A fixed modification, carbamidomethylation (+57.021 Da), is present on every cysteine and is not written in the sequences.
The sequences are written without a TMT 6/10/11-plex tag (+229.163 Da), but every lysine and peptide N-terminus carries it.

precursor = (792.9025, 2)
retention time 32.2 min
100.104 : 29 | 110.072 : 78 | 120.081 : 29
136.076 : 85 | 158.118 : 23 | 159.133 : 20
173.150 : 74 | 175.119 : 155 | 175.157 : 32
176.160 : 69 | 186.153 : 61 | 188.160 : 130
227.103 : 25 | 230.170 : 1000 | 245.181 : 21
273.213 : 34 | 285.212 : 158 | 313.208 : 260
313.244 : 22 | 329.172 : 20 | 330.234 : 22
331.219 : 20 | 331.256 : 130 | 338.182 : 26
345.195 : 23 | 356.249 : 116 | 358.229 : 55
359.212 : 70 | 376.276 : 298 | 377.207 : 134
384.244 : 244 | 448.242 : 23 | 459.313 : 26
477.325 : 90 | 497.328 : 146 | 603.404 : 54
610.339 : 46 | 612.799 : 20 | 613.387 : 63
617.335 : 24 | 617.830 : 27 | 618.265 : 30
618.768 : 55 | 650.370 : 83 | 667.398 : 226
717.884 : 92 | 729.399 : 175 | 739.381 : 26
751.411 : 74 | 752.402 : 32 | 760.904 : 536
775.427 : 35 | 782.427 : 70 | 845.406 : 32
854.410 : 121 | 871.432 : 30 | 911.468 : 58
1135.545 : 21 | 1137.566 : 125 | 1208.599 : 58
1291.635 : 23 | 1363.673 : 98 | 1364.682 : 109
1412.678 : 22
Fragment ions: 376.276: y(1); 477.325: y(2); 667.398: y(3); 782.427: y(4); 911.468: y(5); 1137.566: y(7); 1208.599: y(8); 377.207: b(1); 448.242: b(2); 459.313: y(2)-H2O; 650.370: y(3)-NH3; 384.244: b(2)-CH4SO; 610.339: b(4)-CH4SO; 739.381: b(5)-CH4SO; 854.410: b(6)-CH4SO; 760.904: precursor-CH4SO 2+; 230.170: whole tag
Candidates:
1. M(ox)APEEDW(kyn)TK (fairly confident, 90%)
Matched intensity: 52%
Bonds covered: 7 of 8
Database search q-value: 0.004
Protein: GDP-fucose protein O-fucosyltransferase 2 (Pofut2, Q8VHI3)
Position in protein: 267-275
Observed mass: 1583.790 Da
Residues whose order the peaks leave open: P3-E4

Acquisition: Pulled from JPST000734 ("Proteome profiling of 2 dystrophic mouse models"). The material is from Mus musculus. Recorded for this sample: strain: C57BL/6 background; material: tibialis anterior muscle; health: mixed: healthy and Duchenne muscular dystrophy models; multiplexed genotypes: wild type, mdx, mdx52 (3 mice each); fraction: IEF fraction 28. The proteins underwent trypsin digestion. Recorded with HCD fragmentation (instrument: Q Exactive).